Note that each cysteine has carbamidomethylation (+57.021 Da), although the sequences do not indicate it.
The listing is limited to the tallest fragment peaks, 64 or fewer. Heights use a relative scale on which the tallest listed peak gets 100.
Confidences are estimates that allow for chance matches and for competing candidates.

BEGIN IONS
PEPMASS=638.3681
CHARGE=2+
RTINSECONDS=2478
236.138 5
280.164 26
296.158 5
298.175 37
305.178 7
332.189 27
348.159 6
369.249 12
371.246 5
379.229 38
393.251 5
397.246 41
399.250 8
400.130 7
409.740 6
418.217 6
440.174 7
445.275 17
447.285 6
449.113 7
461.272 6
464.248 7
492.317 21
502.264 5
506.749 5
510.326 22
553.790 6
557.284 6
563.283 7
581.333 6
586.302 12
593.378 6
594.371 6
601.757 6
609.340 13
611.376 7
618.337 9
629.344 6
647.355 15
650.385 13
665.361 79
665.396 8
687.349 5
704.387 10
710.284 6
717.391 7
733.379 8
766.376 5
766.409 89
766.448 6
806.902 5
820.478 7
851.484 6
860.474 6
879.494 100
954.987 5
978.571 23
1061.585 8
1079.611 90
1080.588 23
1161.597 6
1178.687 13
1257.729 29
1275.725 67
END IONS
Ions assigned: 280.16 is b3-H2O, 296.16 is y6-NH3(2+), 298.18 is b3, 332.19 is y4, 369.25 is a4, 379.23 is b4-H2O, 397.25 is b4, 445.28 is y5, 492.32 is b5-H2O, 510.33 is b5, 581.33 is y12-NH3(2+), 611.38 is b6, 650.39 is b7-H2O, 665.36 is y7, 766.41 is y8, 879.49 is y9, 978.57 is y10, 1061.59 is y11-H2O, 1079.61 is y11, 1178.69 is y12, 1275.73 is precursor
ID: PVTVLTGYLGAGK (prob. 99%)
Bond coverage: 8 of 12; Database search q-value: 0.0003; Specificity: one end was not made by the enzyme; Stretches of unproven order: G7-Y8, G10-K13

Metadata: Material from Caulobacter vibrioides NA1000 was analysed. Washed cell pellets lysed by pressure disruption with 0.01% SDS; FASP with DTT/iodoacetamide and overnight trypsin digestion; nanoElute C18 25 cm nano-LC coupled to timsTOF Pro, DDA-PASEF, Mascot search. Sample conditions: strain: NA1000; material: whole cells. Proteolysis was carried out with trypsin. The data come from timsTOF Pro.